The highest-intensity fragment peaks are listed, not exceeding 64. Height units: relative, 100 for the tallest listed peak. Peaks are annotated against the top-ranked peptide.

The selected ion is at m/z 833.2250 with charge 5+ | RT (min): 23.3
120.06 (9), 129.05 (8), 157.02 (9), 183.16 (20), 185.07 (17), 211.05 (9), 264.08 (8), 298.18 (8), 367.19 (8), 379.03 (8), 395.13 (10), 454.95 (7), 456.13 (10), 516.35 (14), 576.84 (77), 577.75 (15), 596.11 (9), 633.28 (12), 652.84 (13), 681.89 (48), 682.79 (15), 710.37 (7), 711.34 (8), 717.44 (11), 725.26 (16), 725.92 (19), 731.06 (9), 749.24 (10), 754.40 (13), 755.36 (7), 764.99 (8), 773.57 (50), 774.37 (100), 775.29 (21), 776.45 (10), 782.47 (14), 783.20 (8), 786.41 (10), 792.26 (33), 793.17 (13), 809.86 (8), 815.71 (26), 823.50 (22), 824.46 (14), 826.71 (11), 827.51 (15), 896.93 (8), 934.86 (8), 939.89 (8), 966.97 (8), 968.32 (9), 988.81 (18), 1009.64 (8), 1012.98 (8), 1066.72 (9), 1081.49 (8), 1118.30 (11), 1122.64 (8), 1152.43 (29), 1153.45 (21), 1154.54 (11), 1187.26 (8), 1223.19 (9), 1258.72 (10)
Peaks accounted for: 774.37 (y8) | 456.13 (y9 2+ +H) | 968.32 (y10 +G) | 1152.43 (y12 +PS) | 576.84 (y12 2+) | 633.28 (y13 2+ +L) | 681.89 (y14 2+ +P) | 725.26 (y15 2+ +S) | 823.50 (y17 2+ +VP) | 1081.49 (y32 3+) | 211.05 (b2 +LP) | 298.18 (b3 +S) | 792.26 (b7) | 717.44 (b13 2+) | 1223.19 (b22 2+) | 1258.72 (b23 2+ +A) | 157.02 (y1-H2O) | 183.16 (a2) | 749.24 (b20 3+ or y23 3+) | 775.29 (y8 M+1) | 793.17 (b7 M+1) | 1153.45 (y12 M+1)
Peptide: LPSLQRPQDLTALEESHSQNEAAVPSPLPSGHPASGSSLR as its M+1 isotope - 0.90
Modified residues: none; Formula: C177H286N54O62; Calculated mass: 4160.0887 Da; Explained intensity: 51%; Cleavages seen: 14 of 39; Species: Drosophila melanogaster; Residues the ladder does not order: L1-P2, L4-P7, D9-L13, E14-A22, V24-P25, P29-S30, P33-R40

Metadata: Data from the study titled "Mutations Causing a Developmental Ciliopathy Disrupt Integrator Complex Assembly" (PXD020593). The study covers Drosophila melanogaster and Homo sapiens. Experimental condition: strain: S2. The protease used was trypsin. For these measurements the instrument was Orbitrap Fusion. Fragments were measured at unit resolution, so match them within 0.5 m/z.